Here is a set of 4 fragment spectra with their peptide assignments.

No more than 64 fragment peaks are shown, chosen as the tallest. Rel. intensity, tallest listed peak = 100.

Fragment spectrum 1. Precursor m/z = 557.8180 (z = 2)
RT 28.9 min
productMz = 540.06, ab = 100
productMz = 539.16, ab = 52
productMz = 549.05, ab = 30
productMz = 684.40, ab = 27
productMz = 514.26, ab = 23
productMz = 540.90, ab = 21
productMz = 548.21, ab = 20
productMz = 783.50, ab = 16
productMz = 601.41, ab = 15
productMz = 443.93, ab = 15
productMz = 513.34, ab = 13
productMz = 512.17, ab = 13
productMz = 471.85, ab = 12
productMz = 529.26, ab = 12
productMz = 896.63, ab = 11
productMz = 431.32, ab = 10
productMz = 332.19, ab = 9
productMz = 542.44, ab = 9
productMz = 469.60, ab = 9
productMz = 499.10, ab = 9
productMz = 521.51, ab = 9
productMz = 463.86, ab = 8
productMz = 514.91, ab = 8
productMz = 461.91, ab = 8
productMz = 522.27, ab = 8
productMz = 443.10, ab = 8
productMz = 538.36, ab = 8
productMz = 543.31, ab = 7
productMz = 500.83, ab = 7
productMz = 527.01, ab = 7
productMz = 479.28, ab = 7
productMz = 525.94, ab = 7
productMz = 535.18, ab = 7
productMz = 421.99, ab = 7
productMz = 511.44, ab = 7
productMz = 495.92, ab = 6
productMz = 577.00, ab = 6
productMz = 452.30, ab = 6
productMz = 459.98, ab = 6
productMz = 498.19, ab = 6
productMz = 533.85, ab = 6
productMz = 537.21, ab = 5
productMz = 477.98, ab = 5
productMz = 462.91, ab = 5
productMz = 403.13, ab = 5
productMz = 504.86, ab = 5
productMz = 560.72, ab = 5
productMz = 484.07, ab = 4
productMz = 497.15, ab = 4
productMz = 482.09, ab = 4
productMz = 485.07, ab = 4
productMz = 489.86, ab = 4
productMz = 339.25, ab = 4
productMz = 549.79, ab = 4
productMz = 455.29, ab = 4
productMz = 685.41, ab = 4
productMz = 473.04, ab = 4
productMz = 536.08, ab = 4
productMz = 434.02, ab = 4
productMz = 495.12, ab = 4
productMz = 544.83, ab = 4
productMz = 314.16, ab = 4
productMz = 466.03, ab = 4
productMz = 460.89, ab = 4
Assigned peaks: 332.19 is b_3; 431.32 is b_4; 514.26 is y_5; 549.05 is precursor-H2O(2+); 601.41 is b_6; 684.40 is y_7; 685.41 is y_7+i; 783.50 is y_8; 896.63 is y_9
Best hit: AM(+15.99)IVGIPNVGK
Assignment confidence: 0.99
Modifications: oxidation on M2 | Molecular formula: C49H87N13O14S | Intensity explained: 22% | Backbone bonds with an ion: 4 of 10 | Order not shown by the fragments: A1-M2, G5-I6, P7-K11

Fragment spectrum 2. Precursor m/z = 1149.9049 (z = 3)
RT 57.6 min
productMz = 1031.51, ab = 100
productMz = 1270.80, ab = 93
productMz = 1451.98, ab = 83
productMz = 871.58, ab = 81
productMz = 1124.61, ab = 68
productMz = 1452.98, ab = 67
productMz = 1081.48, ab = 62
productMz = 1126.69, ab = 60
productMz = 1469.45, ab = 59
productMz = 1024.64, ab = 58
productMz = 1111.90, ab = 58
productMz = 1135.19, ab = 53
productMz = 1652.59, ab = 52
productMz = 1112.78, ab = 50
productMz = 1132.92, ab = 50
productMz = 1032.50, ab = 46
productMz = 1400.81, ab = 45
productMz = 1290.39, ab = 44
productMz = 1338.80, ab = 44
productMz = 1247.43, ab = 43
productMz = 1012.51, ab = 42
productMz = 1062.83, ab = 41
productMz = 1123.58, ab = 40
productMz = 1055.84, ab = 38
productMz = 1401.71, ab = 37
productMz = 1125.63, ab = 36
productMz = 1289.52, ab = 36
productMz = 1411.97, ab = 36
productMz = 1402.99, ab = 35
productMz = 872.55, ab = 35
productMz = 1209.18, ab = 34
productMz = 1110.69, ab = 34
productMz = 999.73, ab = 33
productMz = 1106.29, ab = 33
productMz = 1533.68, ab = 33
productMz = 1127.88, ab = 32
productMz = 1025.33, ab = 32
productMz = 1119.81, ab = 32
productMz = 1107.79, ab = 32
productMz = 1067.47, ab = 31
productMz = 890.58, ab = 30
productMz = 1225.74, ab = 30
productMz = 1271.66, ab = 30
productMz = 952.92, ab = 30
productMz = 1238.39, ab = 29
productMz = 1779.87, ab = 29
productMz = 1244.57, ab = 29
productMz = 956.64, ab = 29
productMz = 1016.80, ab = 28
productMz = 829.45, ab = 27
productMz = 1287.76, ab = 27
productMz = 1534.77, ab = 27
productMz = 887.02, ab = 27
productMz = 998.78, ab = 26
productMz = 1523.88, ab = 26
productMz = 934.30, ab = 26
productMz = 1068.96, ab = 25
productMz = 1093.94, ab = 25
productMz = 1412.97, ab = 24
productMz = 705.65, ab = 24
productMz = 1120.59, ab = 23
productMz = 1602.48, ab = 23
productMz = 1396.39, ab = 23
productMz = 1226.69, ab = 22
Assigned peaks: 871.58 is y_7; 872.55 is y_7+i; 934.30 is b_17-H2O(2+); 956.64 is b_8; 1024.64 is b_18(2+); 1031.51 is y_8; 1032.50 is y_8+i; 1055.84 is y_17(2+); 1081.48 is b_19(2+); 1111.90 is y_28(3+) or y_18(2+); 1126.69 is b_10; 1127.88 is b_10+i; 1209.18 is b_21(2+); 1225.74 is b_11; 1226.69 is b_11+i; 1287.76 is y_10; 1289.52 is b_22(2+); 1338.80 is b_12; 1400.81 is y_11; 1401.71 is y_11+i; 1451.98 is b_13; 1533.68 is b_26(2+)
Best hit: DLGEEHFKGLVLIAFSQYLQQC(+57.02)PFDEHVK
Assignment confidence: 0.90
Modifications: carbamidomethylation on C22 | Molecular formula: C158H235N39O46S | Intensity explained: 40% | Backbone bonds with an ion: 10 of 28 | Order not shown by the fragments: D1-K8, G9-L10, A14-Y18, P23-E26, H27-K29

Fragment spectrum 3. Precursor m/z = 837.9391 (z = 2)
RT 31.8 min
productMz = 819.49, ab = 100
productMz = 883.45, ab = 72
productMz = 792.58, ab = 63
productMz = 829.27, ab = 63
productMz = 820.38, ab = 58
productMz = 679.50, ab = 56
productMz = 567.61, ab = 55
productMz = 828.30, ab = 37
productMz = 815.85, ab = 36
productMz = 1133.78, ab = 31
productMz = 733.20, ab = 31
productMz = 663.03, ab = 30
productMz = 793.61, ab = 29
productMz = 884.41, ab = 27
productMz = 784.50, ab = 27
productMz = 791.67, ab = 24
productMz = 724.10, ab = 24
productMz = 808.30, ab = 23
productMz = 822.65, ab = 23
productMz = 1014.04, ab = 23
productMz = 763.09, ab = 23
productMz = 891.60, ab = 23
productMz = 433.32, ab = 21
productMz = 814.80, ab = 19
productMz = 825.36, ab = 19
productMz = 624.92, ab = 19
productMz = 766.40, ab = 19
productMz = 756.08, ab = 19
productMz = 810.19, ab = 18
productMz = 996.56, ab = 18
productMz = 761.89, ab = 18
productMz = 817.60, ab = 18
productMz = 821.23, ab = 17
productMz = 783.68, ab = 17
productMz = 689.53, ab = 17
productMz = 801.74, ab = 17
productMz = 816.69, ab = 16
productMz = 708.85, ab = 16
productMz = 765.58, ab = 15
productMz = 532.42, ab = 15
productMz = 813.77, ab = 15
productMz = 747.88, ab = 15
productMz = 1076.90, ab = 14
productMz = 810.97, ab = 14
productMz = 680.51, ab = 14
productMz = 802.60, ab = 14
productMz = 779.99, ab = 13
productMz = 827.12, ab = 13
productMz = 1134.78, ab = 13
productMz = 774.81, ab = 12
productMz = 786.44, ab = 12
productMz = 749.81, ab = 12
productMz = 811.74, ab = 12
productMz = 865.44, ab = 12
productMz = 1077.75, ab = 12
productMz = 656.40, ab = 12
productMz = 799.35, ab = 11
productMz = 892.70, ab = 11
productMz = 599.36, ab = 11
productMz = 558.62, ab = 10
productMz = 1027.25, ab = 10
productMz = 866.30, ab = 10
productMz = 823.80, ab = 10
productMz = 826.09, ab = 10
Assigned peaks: 433.32 is y_4; 532.42 is y_5; 567.61 is y_11(2+); 599.36 is b_6; 624.92 is y_12(2+); 656.40 is b_7; 679.50 is y_6; 680.51 is y_6+i; 689.53 is y_13(2+); 733.20 is y_14(2+); 766.40 is b_8-H2O; 792.58 is y_7; 793.61 is y_7+i; 829.27 is precursor-H2O(2+); 865.44 is b_9-H2O; 883.45 is b_9; 884.41 is b_9+i; 891.60 is y_8; 892.70 is y_8+i; 996.56 is b_10; 1133.78 is y_11; 1134.78 is y_11+i
Best hit: (-17.03)-QVSEDGGQVLFVGTKK
Assignment confidence: 0.99
Modifications: cyclisation to pyroglutamate on the N-terminus | Molecular formula: C74H119N19O25 | Intensity explained: 42% | Backbone bonds with an ion: 11 of 15 | Order not shown by the fragments: Q1-V2, G13-K16

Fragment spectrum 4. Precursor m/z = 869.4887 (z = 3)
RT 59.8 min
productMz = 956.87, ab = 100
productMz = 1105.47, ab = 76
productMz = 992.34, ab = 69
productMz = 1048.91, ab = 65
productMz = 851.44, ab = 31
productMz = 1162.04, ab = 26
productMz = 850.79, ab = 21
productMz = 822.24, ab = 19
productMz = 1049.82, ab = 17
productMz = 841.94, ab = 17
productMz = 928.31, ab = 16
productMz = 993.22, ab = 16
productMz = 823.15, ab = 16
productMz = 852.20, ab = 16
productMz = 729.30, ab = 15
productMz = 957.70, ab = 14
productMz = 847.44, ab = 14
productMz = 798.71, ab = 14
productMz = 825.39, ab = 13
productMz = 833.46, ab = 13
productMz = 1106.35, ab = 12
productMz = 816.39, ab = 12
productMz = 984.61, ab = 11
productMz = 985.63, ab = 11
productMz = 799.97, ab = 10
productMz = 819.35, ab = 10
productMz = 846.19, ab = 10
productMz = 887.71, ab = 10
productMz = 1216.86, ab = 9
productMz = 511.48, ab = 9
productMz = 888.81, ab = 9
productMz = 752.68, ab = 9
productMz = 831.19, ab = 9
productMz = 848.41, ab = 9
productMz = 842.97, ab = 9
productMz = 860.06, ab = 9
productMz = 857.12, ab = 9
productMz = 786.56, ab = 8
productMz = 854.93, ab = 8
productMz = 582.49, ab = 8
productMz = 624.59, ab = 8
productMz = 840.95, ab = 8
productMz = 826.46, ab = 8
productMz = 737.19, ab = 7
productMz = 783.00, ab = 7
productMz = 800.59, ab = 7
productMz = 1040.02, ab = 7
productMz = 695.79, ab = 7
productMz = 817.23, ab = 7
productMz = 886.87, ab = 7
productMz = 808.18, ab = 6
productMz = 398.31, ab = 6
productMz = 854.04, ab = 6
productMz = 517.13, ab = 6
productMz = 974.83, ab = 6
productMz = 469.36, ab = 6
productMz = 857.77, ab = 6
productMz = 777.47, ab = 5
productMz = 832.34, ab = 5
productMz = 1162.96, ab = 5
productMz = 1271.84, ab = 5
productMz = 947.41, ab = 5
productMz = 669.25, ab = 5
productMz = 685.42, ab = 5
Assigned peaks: 398.31 is b_5; 511.48 is b_6; 624.59 is b_7; 729.30 is y_13(2+); 777.47 is y_14-H2O(2+); 786.56 is y_14(2+); 798.71 is y_23(3+); 822.24 is y_15(2+) or y_24(3+); 846.19 is y_25(3+); 847.44 is b_10-H2O; 848.41 is b_10-H2O+i; 928.31 is y_17(2+); 956.87 is y_18(2+); 984.61 is y_8; 992.34 is y_19(2+); 1048.91 is y_20(2+); 1105.47 is y_21(2+); 1162.04 is y_22(2+); 1216.86 is b_25(2+); 1271.84 is y_11
Best hit: AAAALILAGLVADGKTSVTELTHLDR
Assignment confidence: 0.90
Modifications: none | Molecular formula: C114H196N32O37 | Intensity explained: 53% | Backbone bonds with an ion: 13 of 25 | Order not shown by the fragments: L10-A12, G14-K15, T16-V18, T19-D25

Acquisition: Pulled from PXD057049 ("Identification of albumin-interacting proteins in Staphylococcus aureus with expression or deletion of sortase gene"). Taxonomy: Staphylococcus aureus. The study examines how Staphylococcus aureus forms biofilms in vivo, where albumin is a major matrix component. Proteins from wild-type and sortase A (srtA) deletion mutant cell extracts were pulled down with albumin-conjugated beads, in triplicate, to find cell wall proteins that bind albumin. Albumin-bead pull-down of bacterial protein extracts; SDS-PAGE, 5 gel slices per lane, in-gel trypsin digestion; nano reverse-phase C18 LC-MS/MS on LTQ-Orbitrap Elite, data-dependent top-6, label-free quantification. Proteolysis was carried out with trypsin. Instrument: LTQ Orbitrap Elite; fragmentation: CID. The fragment scans are low resolution (about ±0.5 m/z).